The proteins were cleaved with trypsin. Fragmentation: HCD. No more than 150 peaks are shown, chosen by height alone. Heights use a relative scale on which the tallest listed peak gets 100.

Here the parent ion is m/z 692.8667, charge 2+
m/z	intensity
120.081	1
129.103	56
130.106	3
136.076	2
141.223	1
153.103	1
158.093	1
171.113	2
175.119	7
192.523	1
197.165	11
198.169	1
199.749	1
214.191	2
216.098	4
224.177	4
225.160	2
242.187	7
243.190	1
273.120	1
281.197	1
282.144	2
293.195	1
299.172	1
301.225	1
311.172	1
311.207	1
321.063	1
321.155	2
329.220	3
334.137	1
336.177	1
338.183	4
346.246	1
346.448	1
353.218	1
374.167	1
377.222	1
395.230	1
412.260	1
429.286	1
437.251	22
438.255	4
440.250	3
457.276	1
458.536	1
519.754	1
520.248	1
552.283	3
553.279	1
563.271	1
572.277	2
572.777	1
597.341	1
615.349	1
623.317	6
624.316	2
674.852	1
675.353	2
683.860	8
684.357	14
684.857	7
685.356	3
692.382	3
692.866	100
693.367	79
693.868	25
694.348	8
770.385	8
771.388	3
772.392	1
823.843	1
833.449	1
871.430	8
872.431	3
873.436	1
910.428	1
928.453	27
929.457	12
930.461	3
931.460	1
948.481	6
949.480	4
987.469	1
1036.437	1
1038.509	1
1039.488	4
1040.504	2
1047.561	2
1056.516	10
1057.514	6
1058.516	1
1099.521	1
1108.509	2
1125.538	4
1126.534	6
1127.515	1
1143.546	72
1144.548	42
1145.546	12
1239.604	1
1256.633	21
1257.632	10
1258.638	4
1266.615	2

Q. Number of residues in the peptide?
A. 12 residues in total.

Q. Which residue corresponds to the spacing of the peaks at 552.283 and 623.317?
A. The separation is 71.034, consistent with alanine (A) at residue mass 71.037.

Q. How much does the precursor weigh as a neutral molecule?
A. It comes to 1383.719 Da, via (m/z − 1.00728) × 2.

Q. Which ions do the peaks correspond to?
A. 175.119: y1, 338.183: y2, 437.251: y3, 552.283: y4, 623.317: y5, 770.385: y6, 871.430: y7, 928.453: y8, 1056.516: y9, 1143.546: y10, 572.277: y10(2+), 1256.633: y11, 242.187: b2, 329.220: b3, 457.276: b4, 615.349: b6, 833.449: b8, 948.481: b9, 158.093: y1-17, 321.155: y2-17, 1038.509: y9-18, 1039.488: y9-17, 519.754: y9-18(2+), 520.248: y9-17(2+), 1125.538: y10-18, 563.271: y10-18(2+), 1239.604: y11-17, 224.177: b2-18, 225.160: b2-17, 311.207: b3-18, 440.250: b4-17, 597.341: b6-18, 299.172: b6-18(2+), 214.191: a2, 301.225: a3, 429.286: a4, 683.860: prec-18(2+), 684.357: prec-17(2+), 692.866: prec(2+), 216.098: internal-SQ, 273.120: internal-SQG, 374.167: internal-SQGT, 120.081: imm(F), 136.076: imm(Y), 243.190: b2 M+1, 438.255: y3 M+1, 572.777: y10(2+) M+1, 624.316: y5 M+1, 684.857: prec-17(2+) M+1, 685.356: prec-17(2+) M+2, 693.367: prec(2+) M+1, 693.868: prec(2+) M+2, 771.388: y6 M+1, 772.392: y6 M+2, 872.431: y7 M+1, 873.436: y7 M+2, 929.457: y8 M+1, 930.461: y8 M+2, 931.460: y8 M+3, 949.480: b9 M+1, 1057.514: y9 M+1, 1058.516: y9 M+2, 1126.534: y10-18 M+1, 1144.548: y10 M+1, 1145.546: y10 M+2, 1257.632: y11 M+1, 1258.638: y11 M+2

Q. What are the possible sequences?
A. KISQGTFADVYR [99%]

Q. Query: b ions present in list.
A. b2, b3, b4, b6, b8 and b9.

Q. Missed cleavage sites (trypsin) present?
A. 1 skipped, after K1.

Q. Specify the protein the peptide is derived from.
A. Interleukin-1 receptor-associated kinase-like 2 (IRAK2, O43187), residues 215 to 226.